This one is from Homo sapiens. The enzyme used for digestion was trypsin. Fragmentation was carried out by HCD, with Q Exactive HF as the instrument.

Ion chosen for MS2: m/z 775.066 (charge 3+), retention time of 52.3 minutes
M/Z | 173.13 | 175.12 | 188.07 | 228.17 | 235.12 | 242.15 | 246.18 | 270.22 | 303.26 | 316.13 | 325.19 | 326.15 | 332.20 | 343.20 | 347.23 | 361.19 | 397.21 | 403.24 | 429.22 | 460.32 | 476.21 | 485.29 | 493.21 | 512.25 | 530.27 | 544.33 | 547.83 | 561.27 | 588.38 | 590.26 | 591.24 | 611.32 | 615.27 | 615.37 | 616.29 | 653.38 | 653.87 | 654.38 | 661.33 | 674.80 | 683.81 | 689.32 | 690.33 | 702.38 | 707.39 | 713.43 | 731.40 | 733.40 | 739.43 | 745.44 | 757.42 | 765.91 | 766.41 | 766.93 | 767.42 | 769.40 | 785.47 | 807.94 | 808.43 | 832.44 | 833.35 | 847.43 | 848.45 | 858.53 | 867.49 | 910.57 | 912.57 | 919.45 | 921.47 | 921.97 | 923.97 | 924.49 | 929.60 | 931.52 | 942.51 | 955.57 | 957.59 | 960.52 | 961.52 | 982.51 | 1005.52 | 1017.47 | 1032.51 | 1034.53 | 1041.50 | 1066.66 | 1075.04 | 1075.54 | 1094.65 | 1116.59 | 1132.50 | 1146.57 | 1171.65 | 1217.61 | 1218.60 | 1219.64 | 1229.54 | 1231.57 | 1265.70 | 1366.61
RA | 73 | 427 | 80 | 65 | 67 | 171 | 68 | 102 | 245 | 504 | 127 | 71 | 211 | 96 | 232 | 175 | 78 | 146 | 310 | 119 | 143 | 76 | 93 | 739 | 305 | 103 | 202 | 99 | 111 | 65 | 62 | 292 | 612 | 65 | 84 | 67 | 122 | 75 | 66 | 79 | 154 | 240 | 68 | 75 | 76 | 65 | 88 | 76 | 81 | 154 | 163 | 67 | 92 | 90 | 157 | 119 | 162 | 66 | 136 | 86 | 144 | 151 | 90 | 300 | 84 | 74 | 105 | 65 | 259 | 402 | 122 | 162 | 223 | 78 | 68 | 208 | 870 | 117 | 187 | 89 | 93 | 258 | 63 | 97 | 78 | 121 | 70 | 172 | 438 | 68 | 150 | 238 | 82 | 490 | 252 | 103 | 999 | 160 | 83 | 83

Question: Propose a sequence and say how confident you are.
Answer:
  FRQLSILVHPDK(+56.03)NQDDADR, 0.90

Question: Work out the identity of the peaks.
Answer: 175.12 is y1 +R, 361.19 is y3 +AD, 476.21 is y4 +D, 591.24 is y5 +D, 833.35 is y7 +NQ, 1017.47 is y8 +K(+56.03), 1132.50 is y9 +D, 1229.54 is y10 +P, 615.27 is y10²⁺, 1366.61 is y11 +H, 683.81 is y11²⁺, 745.44 is b6, 858.53 is b7 +L, 957.59 is b8 +V, 1094.65 is b9 +H, 547.83 is b9²⁺, 653.87 is b11²⁺ +PD, 924.49 is b15²⁺, 1075.04 is b18²⁺ +DAD, 674.80 is y11-H2O²⁺, 929.60 is a8, 1066.66 is a9, 769.40 is parent-NH3³⁺, 1075.54 is b18²⁺+i

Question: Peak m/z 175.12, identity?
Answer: The annotation at m/z 175.12 is y1, which stands for the last residue (R), charge 1+.

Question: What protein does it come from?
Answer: DnaJ homolog subfamily C member 8 (DNAJC8, O75937), residues 77 to 95.

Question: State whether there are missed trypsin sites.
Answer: 1, on the C-terminal side of R2.